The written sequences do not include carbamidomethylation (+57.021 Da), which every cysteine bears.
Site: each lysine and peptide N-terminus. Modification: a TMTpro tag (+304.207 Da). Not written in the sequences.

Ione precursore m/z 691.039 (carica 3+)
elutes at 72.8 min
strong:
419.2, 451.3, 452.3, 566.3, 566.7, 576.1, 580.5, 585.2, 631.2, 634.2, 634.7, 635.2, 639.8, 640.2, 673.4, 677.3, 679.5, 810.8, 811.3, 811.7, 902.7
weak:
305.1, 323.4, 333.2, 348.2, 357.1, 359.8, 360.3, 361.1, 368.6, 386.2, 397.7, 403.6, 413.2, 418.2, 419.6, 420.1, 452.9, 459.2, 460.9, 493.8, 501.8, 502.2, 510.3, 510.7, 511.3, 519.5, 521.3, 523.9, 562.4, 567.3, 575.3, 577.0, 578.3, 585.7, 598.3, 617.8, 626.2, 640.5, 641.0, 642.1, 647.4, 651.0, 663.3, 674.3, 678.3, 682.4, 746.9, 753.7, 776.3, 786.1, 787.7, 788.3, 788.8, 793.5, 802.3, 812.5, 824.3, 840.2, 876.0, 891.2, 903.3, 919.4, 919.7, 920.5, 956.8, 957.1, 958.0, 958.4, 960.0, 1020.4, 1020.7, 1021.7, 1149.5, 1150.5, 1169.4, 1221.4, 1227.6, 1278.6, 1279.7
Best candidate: DISDALTEEVNEK
Posterior probability: 0.90
Monoisotopic mass: 2070.0978 Da
Matched intensity: 19%
Taxon: Streptomyces formicae
Order not fixed by the main ion series: D1-L6, V10-N11
Fragment matches:
- 451.3: y1
- 580.5: y2
- 793.5: y4
- 919.4: b6
- 1020.7: b7
- 510.7: b7++
- 1149.5: b8
- 575.3: b8++
- 1278.6: b9
- 639.8: b9++
- 811.3: b12++
- 562.4: y2-H2O
- 566.3: b8-H2O++
- 1021.7: b7 isotope
- 1150.5: b8 isotope

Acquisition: Sample origin: Streptomyces formicae. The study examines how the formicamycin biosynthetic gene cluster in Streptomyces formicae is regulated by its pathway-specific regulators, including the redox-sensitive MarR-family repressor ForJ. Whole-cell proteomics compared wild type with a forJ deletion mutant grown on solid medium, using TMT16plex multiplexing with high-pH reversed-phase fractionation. Sample conditions: material: whole-cell biomass; medium: SFM agar; time: 5 days growth. The peptides result from digestion with trypsin. Which instrument and fragmentation? Orbitrap Eclipse and CID. Fragment m/z values are accurate only to about 0.5.